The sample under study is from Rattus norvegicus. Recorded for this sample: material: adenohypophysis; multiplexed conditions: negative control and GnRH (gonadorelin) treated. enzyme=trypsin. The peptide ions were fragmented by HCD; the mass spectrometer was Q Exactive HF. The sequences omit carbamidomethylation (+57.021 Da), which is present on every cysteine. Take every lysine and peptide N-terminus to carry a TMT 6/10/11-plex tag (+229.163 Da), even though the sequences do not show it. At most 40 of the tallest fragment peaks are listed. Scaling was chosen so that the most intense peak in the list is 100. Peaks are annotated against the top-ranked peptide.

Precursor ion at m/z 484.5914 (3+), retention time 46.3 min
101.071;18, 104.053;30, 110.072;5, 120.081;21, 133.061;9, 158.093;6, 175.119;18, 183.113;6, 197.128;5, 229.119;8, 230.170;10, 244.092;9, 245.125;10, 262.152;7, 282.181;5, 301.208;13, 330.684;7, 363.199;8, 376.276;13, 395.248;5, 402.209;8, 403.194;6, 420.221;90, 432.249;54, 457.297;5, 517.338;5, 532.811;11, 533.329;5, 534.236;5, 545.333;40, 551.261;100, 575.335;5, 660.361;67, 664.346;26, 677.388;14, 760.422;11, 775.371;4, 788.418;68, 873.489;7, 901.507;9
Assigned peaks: 175.12 y1+ +R, 262.15 y2+ +S, 363.20 y3+ +T, 420.22 y4+ +G, 551.26 y5+ +M, 664.35 y6+ +L, 301.21 b1+ +A, 432.25 b2+ +M, 545.33 b3+ +L, 660.36 b4+ +D, 788.42 b5+ +Q, 901.51 b6+ +L, 158.09 y1-NH3+, 245.13 y2-NH3+, 402.21 y4-H2O+, 403.19 y4-NH3+, 534.24 y5-NH3+, 775.37 y7-NH3+, 517.34 a3+, 760.42 a5+, 229.12 internal LD, 244.09 internal DQ, 101.07 imm. Q, 104.05 imm. M, 230.17 whole tag
Rank 1: AMLDQLMGTSR 99%
Molecular formula: C57[13C]4H107N16[15N]O19S2; Share of listed intensity explained: 84%; Bond coverage: 10 of 10; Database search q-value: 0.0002; Measured neutral mass: 1450.752 Da